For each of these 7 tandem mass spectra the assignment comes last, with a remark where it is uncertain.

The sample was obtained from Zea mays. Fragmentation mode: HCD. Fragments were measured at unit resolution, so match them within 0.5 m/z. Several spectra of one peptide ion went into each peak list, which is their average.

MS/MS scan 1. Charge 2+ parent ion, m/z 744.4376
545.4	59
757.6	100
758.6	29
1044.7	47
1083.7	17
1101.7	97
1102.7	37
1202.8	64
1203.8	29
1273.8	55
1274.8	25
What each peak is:
| m/z | ion |
|---|---|
| 545.4 | y5 |
| 757.6 | y7 +LV |
| 1044.7 | y10 +TSV |
| 1101.7 | y11 +G |
| 1202.8 | y12 +T |
| 1273.8 | y13 +A |
| 1083.7 | y11-H2O |
| 758.6 | y7+i |
| 1102.7 | y11+i |
| 1203.8 | y12+i |
| 1274.8 | y13+i |
Suggested sequence: LTATGTSVLVEGVIK
How sure: probable

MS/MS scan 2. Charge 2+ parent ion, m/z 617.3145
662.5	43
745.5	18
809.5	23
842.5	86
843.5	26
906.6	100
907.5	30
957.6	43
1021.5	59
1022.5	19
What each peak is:
| m/z | ion |
|---|---|
| 662.5 | y5 |
| 809.5 | y6 +M(ox) |
| 906.6 | y7 +P |
| 1021.5 | y8 +D |
| 907.5 | y7+i |
| 1022.5 | y8+i |
Suggested sequence: LVDPM(ox)LEC(cam)LK
How sure: probable

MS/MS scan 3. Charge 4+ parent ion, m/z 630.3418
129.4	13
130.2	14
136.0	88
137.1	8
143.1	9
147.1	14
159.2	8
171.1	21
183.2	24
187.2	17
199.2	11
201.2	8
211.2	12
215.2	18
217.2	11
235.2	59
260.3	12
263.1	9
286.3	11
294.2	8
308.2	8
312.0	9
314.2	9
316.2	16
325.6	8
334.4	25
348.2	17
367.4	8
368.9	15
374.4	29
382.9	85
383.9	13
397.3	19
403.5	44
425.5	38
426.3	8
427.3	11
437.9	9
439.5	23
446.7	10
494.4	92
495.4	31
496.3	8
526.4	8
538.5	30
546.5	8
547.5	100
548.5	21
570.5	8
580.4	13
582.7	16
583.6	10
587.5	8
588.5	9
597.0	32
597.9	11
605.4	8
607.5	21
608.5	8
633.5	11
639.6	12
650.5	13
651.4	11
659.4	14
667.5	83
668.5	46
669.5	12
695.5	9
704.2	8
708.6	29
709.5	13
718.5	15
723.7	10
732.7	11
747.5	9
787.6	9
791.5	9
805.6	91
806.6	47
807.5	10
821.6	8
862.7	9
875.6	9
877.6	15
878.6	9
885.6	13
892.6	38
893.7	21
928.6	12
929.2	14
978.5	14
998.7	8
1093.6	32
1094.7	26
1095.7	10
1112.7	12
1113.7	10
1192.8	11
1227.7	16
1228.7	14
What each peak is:
| m/z | ion |
|---|---|
| 147.1 | y1 +K |
| 260.3 | y2 +L |
| 397.3 | y3 +H |
| 199.2 | y3(2+) |
| 494.4 | y4 +P |
| 607.5 | y5 +L |
| 708.6 | y6 +T |
| 805.6 | y7 +P |
| 403.5 | y7(2+) |
| 892.6 | y8 +S |
| 1112.7 | y10 +GY |
| 1227.7 | y11 +D |
| 821.6 | y15(2+) |
| 211.2 | b2 +PI |
| 367.4 | b3 +R |
| 667.5 | b5 +WN |
| 334.4 | b5(2+) |
| 382.9 | b6(2+) +P |
| 877.6 | b7 +L |
| 439.5 | b7(2+) |
| 1093.6 | b9 +TD |
| 547.5 | b9(2+) |
| 1192.8 | b10 +V |
| 597.0 | b10(2+) |
| 732.7 | b13(2+) +VDG |
| 130.2 | y1-NH3 |
| 605.4 | y11-H2O(2+) |
| 747.5 | b6-NH3 |
| 183.2 | a2 |
| 136.0 | immonium Y |
| 159.2 | immonium W |
| 495.4 | y4+i |
| 608.5 | y5+i |
| 668.5 | b5+i |
| 709.5 | y6+i |
| 806.6 | y7+i |
| 878.6 | b7+i |
| 893.7 | y8+i |
| 1113.7 | y10+i |
| 1228.7 | y11+i |
Suggested sequence: PIRWNPLTDVVDGYSPTLPHLK
How sure: confident

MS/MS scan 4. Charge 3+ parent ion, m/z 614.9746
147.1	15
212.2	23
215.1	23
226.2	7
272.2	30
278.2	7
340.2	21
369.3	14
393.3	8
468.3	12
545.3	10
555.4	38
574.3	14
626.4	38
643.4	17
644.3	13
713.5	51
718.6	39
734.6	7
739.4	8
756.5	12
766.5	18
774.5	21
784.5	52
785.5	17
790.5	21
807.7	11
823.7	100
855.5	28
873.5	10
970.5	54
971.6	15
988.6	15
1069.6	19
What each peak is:
| m/z | ion |
|---|---|
| 369.3 | y3 +HGR |
| 468.3 | y4 +V |
| 555.4 | y5 +S |
| 278.2 | y5(2+) |
| 626.4 | y6 +A |
| 713.5 | y7 +S |
| 784.5 | y8 +A |
| 855.5 | y9 +A |
| 970.5 | y10 +D |
| 1069.6 | y11 +V |
| 212.2 | b2 +PN |
| 340.2 | b3 +Q |
| 574.3 | b5 +SF |
| 774.5 | b7 +SI |
| 988.6 | b9 +VD |
| 215.1 | y2-NH3 |
| 766.5 | y8-H2O |
| 807.7 | y16-H2O(2+) |
| 643.4 | b6-H2O |
| 756.5 | b7-H2O |
| 873.5 | b8 or y17(2+) |
| 785.5 | y8+i |
| 971.6 | y10+i |
Suggested sequence: PNQSFSIVDAASASVHGR
How sure: confident

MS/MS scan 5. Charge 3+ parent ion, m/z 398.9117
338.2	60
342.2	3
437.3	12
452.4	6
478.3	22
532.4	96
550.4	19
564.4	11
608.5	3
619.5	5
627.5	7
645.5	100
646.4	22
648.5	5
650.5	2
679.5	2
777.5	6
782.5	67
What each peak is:
| m/z | ion |
|---|---|
| 532.4 | y5 |
| 645.5 | y6 +L |
| 782.5 | y7 +H |
| 550.4 | b5 |
| 627.5 | y6-H2O |
| 646.4 | y6+i |
Suggested sequence: LVTVHLLNASK
How sure: probable

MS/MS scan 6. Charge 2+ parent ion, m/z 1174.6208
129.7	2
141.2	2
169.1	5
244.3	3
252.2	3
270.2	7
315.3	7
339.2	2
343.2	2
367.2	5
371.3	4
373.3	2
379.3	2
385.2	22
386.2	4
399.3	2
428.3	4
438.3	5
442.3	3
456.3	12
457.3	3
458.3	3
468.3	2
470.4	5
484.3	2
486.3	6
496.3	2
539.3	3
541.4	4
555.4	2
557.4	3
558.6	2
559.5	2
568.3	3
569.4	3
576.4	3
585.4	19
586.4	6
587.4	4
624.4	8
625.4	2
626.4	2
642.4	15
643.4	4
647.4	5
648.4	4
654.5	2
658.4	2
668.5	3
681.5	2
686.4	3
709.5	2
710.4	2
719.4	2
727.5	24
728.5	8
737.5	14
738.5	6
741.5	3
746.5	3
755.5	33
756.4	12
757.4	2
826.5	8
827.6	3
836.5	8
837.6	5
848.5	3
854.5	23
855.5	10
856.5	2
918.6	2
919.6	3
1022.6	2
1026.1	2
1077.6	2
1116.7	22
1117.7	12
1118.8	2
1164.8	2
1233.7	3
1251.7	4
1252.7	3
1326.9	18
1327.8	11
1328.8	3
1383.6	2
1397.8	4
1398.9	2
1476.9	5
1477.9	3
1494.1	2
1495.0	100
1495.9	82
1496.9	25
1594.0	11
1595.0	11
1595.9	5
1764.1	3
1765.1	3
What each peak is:
| m/z | ion |
|---|---|
| 244.3 | y2 +PK |
| 576.4 | y6 |
| 647.4 | y7 +A |
| 746.5 | y8 +V |
| 918.6 | y10 +TA |
| 1116.7 | y12 +PT |
| 1326.9 | y14 +PI |
| 1397.8 | y15 +A |
| 1495.0 | y16 +P |
| 1594.0 | y17 +V |
| 1764.1 | y19 +GL |
| 169.1 | b2 +PA |
| 270.2 | b3 +T |
| 385.2 | b4 +D |
| 456.3 | b5 +A |
| 585.4 | b6 +E |
| 642.4 | b7 +G |
| 755.5 | b8 +L |
| 854.5 | b9 +V |
| 1022.6 | b11 +PA |
| 1476.9 | y16-H2O |
| 252.2 | b3-H2O |
| 367.2 | b4-H2O |
| 438.3 | b5-H2O |
| 624.4 | b7-H2O |
| 737.5 | b8-H2O |
| 836.5 | b9-H2O |
| 141.2 | a2 |
| 428.3 | a5 |
| 557.4 | a6 |
| 727.5 | a8 |
| 826.5 | a9 |
| 386.2 | b4+i |
| 457.3 | b5+i |
| 586.4 | b6+i |
| 643.4 | b7+i |
| 738.5 | b8-H2O+i |
| 756.4 | b8+i |
| 837.6 | b9-H2O+i |
| 855.5 | b9+i |
| 1117.7 | y12+i |
| 1327.8 | y14+i |
| 1398.9 | y15+i |
| 1495.9 | y16+i |
| 1595.0 | y17+i |
| 1765.1 | y19+i |
Suggested sequence: PATDAEGLVPAPIPTTAVASASSPK
How sure: confident

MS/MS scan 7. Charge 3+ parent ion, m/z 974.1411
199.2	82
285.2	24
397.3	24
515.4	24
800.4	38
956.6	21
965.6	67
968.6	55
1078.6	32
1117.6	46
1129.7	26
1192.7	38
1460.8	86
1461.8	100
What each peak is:
| m/z | ion |
|---|---|
| 1460.8 | y12 |
| 1129.7 | y20(2+) |
| 800.4 | b7 |
| 1117.6 | b10 +SVM |
| 515.4 | y4-H2O |
| 199.2 | a2 |
Suggested sequence: LLYDSAHSVMASANPTANIFFHEAWK
How sure: possible